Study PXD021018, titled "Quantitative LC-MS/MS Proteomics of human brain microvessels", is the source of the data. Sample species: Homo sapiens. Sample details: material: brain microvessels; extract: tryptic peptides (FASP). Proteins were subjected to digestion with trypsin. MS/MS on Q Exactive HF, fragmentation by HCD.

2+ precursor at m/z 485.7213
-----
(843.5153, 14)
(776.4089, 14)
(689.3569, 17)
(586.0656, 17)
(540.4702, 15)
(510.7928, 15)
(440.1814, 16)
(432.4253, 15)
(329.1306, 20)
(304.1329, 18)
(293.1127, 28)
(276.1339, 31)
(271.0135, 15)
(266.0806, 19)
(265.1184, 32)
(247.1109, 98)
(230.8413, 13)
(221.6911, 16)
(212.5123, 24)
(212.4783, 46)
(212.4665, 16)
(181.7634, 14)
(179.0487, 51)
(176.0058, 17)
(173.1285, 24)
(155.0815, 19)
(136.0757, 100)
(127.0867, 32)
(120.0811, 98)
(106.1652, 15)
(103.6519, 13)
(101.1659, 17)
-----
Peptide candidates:
#1 YEFQVGPM | very likely, 95%
PTMs: none | Theoretical neutral mass: 969.4266 Da | Error: +1.5 ppm | Matched intensity: 52% | From protein: Integrin alpha-3 (ITGA3, P26006) | Position in protein: 797-804 | Protein's organism: Homo sapiens | Specificity: one end was not made by the enzyme
Fragment ions: 120.0811 (F immonium); 127.0867 (int. GP-CO); 136.0757 (Y immonium); 155.0815 (int. GP); 247.1109 (y2); 265.1184 (a2); 276.1339 (int. FQ); 293.1127 (b2); 304.1329 (y3); 440.1814 (b3)